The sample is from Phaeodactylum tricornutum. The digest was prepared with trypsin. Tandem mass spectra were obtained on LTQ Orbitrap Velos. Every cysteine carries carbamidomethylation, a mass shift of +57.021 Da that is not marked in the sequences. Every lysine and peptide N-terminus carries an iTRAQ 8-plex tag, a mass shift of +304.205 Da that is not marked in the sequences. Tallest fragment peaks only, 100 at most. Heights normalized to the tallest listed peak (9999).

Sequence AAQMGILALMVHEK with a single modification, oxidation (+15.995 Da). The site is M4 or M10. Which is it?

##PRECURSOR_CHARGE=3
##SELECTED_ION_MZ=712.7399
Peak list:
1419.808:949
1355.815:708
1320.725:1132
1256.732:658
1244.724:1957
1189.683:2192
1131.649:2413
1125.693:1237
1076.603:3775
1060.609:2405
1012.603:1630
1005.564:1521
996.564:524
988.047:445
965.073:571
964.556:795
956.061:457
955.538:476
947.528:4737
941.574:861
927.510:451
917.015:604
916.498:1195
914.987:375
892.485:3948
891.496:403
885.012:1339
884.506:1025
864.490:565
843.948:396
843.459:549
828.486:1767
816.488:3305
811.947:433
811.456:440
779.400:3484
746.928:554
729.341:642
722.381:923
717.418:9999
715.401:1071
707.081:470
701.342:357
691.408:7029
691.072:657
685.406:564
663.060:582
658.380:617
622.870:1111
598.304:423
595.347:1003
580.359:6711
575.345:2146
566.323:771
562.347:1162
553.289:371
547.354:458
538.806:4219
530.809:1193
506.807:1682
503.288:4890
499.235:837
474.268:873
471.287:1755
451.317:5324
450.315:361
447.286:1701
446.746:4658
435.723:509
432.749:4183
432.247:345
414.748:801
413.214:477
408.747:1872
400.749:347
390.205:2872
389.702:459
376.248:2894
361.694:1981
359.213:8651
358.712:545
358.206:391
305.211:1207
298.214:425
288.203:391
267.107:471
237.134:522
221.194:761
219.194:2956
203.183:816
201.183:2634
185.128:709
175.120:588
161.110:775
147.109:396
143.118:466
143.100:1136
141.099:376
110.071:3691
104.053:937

The modification sits at M4, so the peptide is AAQM[Oxidation]GILALMVHEK. It is M4, and not M10, that fits b5 at 779.400, b6 at 892.485 and y5 at 947.528.

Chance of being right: 0.99
Fragment assignments: 104.053 (M immonium), 110.071 (H immonium), 185.128 (int(LA)), 237.134 (int(VH)), 267.107 (int(HE)), 298.214 (int(ILA)), 305.211 (cleaved tag), 359.213 (y3 2+), 376.248 (b1), 408.747 (y4 2+), 447.286 (b2), 451.317 (y1), 474.268 (y5 2+), 530.809 (y6 2+), 547.354 (a3), 562.347 (y2-H2O), 566.323 (y7 2+), 575.345 (b3), 580.359 (y2), 622.870 (y8 2+), 658.380 (b4-CH4SO), 691.408 (parent-CH4SO 3+), 715.401 (b5-CH4SO), 717.418 (y3), 722.381 (b4), 779.400 (b5), 816.488 (y4), 828.486 (b6-CH4SO), 843.459 (b13 2+), 864.490 (a6), 892.485 (b6), 941.574 (b7-CH4SO), 947.528 (y5), 1005.564 (b7), 1012.603 (b8-CH4SO), 1060.609 (y6), 1076.603 (b8), 1125.693 (b9-CH4SO), 1131.649 (y7), 1189.683 (b9), 1244.724 (y8), 1256.732 (b10-CH4SO), 1320.725 (b10), 1419.808 (b11)